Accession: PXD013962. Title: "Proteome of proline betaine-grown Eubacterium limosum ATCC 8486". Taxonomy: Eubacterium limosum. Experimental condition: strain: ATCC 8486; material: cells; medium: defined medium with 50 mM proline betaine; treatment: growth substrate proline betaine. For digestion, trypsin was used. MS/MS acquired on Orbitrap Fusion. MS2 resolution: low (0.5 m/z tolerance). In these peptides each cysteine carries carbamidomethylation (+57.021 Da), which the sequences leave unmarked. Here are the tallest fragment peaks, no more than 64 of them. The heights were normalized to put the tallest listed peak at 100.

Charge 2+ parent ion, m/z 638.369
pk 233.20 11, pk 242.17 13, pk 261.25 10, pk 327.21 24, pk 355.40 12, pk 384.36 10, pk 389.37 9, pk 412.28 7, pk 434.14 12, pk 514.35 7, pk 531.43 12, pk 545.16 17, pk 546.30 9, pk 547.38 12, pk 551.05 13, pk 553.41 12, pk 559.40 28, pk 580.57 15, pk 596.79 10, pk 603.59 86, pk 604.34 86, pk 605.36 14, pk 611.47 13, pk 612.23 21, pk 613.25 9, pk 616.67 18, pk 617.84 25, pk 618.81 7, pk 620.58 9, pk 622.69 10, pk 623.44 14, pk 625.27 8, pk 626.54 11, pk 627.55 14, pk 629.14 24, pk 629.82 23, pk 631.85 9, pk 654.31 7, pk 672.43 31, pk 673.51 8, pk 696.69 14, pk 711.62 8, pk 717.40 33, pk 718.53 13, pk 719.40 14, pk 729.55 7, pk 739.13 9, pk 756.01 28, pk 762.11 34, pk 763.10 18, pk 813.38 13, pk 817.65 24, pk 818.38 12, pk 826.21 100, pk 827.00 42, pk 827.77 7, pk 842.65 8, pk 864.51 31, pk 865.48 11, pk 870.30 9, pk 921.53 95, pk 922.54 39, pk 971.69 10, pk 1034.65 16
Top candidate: LGALGFLGLEASK
Chance of being right: 99%
Molecular formula: C59H98N14O17
Measured neutral mass: 1274.723 Da
Order not fixed by the main ion series: L1-G2, A11-K13
Fragment assignments: 242.17 = b3, 327.21 = a4, 355.40 = b4, 384.36 = a5, 412.28 = b5, 434.14 = y4, 547.38 = y5, 553.41 = y11^2+, 559.40 = b6, 604.34 = y6, 605.36 = y6 M+1, 654.31 = b7-H2O, 672.43 = b7, 673.51 = b7 M+1, 711.62 = b8-H2O, 717.40 = y7, 718.53 = y7 M+1, 729.55 = b8, 842.65 = b9, 864.51 = y8, 865.48 = y8 M+1, 921.53 = y9, 922.54 = y9 M+1, 971.69 = b10, 1034.65 = y10